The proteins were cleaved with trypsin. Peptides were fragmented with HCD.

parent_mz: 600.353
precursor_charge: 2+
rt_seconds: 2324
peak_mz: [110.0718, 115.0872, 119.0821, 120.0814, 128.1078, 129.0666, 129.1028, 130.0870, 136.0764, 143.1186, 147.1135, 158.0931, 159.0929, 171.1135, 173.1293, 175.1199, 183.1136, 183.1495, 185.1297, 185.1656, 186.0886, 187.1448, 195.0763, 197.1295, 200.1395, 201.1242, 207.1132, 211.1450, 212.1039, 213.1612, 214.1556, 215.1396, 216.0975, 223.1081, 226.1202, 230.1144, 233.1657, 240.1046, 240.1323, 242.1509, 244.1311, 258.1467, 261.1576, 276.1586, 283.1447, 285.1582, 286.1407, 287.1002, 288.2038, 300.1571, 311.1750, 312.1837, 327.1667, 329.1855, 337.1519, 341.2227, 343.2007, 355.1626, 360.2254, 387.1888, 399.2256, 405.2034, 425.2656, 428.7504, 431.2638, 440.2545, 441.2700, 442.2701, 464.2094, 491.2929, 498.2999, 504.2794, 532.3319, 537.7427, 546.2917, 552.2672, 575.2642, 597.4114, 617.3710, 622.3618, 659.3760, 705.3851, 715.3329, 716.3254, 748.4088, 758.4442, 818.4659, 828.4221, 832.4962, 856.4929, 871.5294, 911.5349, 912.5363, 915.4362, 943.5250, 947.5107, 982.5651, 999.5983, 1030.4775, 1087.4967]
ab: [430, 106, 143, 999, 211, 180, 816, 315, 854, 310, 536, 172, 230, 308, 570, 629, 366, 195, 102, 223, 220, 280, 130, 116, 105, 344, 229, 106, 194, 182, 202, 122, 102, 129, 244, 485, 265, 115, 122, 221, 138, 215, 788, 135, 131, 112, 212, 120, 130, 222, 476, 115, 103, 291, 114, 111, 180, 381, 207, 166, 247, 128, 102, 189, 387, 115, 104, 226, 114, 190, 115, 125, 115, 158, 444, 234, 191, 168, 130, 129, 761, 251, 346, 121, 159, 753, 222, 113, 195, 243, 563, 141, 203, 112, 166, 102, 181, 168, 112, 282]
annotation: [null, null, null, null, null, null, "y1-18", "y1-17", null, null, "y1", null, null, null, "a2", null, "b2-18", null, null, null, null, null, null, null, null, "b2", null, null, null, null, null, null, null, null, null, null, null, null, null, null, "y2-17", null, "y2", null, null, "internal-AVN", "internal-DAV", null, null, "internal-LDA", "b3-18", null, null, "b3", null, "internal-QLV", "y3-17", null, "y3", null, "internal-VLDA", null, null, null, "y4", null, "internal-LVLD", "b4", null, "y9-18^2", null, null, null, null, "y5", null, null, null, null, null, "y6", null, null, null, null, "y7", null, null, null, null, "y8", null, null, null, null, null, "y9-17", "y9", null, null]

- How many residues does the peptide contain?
  It has 11 residues.

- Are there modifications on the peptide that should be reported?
  The answer is no.

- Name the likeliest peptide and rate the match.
  VTQLVLDAVNK (very high, 99%)

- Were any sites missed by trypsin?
  None.